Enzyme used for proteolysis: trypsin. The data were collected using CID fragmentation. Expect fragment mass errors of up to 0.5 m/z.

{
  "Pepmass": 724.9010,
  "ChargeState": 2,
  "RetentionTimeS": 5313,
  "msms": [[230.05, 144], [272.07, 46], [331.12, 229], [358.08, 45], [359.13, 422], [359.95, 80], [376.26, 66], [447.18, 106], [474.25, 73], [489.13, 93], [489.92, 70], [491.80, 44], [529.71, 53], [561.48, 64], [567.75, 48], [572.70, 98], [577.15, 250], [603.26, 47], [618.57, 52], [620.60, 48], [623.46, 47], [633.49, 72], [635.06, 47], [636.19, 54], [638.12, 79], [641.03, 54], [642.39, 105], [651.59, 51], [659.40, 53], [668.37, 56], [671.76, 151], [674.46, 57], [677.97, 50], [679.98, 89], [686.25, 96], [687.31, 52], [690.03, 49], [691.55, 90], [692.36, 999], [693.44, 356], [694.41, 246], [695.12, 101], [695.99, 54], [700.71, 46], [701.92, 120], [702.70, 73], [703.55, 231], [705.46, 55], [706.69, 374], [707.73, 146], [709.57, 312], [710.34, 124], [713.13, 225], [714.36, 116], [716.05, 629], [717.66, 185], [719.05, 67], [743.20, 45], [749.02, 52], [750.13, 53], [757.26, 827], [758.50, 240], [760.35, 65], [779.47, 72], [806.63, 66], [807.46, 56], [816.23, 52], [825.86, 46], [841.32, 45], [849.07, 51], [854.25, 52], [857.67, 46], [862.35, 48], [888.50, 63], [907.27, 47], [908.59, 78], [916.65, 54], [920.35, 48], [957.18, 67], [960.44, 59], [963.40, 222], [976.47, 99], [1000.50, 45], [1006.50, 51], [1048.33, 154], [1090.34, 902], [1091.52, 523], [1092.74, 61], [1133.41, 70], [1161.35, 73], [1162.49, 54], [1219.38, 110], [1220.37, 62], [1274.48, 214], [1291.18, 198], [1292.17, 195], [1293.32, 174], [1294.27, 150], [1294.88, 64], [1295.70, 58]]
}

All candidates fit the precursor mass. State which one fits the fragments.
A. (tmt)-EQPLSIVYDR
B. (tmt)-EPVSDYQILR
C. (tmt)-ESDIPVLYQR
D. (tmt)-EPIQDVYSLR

Answer: B, (tmt)-EPVSDYQILR. Matched fragment ions of the b and y series: 4 for A, 11 for B, 7 for C and 5 for D.

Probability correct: 0.98
Fragment ions: a_1+ at 331.12; b_1+ at 359.13; b_1+ isotope at 359.95; b_4+ at 642.39; y_5+ at 692.36; y_5+ isotope at 693.44; p-H2O++ at 716.05; b_5+ at 757.26; b_6+ at 920.35; y_8-NH3+ at 976.47; b_7+ at 1048.33; y_9+ at 1090.34; y_9+ isotope at 1091.52; b_8+ at 1161.35; b_8+ isotope at 1162.49; b_9+ at 1274.48